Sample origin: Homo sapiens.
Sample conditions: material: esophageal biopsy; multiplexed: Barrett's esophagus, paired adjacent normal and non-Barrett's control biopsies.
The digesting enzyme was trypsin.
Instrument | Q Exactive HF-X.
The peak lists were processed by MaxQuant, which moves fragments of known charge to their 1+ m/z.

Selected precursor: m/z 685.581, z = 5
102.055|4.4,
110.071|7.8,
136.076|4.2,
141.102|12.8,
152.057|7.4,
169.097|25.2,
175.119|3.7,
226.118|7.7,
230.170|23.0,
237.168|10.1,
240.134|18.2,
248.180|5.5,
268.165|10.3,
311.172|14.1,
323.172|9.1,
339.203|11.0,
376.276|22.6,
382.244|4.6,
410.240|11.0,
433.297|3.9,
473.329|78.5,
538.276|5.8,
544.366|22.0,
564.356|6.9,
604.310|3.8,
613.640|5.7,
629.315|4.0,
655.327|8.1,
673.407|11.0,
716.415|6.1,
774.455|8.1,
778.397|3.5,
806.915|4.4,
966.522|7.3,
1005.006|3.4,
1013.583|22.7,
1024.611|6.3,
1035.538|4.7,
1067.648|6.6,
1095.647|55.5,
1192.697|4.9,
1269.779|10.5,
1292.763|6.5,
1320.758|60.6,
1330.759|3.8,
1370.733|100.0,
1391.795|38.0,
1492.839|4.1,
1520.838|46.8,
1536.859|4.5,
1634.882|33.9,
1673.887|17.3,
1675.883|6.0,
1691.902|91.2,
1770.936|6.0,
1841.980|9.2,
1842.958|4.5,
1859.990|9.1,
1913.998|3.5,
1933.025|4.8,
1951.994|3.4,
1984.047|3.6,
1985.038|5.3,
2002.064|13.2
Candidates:
1) [TMT6plex]-ALQRPSAAAPQAENGPAAAPAVAAPAATEAPK[TMT6plex] - 99%
Calculated monoisotopic mass: 3422.8676 Da | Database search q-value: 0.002 | Source protein: Spliceosome associated factor 3, U4/U6 recycling protein (SART3, Q15020) | Residues: 919-950 | Protein's organism: Homo sapiens | Neutral mass: 3422.869 Da | Order not shown by the fragments: A1-A8, P16-A17, P20-A24, P25-A27
Marked peaks: 102.055 immonium E, 141.102 internal AP-CO, 169.097 internal AP, 226.118 internal PQ, 230.170 cleaved tag, 237.168 y2^2, 240.134 internal AAP, 268.165 internal PAV, 311.172 internal AAAP, 339.203 internal APAV, 376.276 y1, 410.240 internal PAVAA, 473.329 y2, 544.366 y3, 673.407 y4, 774.455 y5, 1013.583 y8, 1024.611 b8, 1067.648 a9, 1095.647 b9, 1192.697 b10, 1292.763 a11, 1320.758 b11, 1391.795 b12, 1492.839 a13, 1520.838 b13, 1634.882 b14, 1673.887 b15-H2O, 1691.902 b15, 1770.936 b16-H2O, 1841.980 b17-H2O, 1842.958 b17-NH3, 1859.990 b17, 1913.998 b18-NH3, 1984.047 b19-H2O, 1985.038 b19-NH3, 2002.064 b19